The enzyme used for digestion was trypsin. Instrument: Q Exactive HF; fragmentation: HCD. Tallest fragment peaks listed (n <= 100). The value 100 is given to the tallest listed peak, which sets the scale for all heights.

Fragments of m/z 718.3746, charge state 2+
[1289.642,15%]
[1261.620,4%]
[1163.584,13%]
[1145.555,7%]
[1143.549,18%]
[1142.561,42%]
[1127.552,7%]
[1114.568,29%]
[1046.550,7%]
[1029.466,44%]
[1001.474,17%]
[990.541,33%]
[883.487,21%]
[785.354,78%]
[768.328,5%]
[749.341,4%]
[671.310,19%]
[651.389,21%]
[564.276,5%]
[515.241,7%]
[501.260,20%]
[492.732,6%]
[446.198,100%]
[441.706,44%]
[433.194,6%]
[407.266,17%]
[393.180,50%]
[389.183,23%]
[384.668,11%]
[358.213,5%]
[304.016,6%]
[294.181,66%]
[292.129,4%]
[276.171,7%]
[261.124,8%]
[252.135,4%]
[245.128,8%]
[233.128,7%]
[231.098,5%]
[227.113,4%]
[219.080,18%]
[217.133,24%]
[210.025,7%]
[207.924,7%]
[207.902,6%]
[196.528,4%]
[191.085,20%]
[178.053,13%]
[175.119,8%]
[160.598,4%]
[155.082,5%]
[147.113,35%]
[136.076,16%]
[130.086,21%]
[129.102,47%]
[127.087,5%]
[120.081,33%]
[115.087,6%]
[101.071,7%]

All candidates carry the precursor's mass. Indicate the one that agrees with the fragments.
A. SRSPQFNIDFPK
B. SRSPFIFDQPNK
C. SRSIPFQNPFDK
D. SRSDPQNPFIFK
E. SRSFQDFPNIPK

D (SRSDPQNPFIFK).

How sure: probable, 90%
Ion assignments:
446.198	b4
785.354	b7
294.181	y2
393.180	b7^2
129.102	y1-18
441.706	b8^2
1029.466	b9
1142.561	b10
147.113	y1
990.541	y8
120.081	imm(F)
1114.568	a10
217.133	PF-28 internal
651.389	y5
130.086	y1-17
671.310	b6
1001.474	a9
407.266	y3
384.668	b7-17^2
245.128	PF internal
101.071	imm(Q)
515.241	b9^2
276.171	y2-18
433.194	b8-17^2
358.213	PFI internal
768.328	b7-17
227.113	b2-17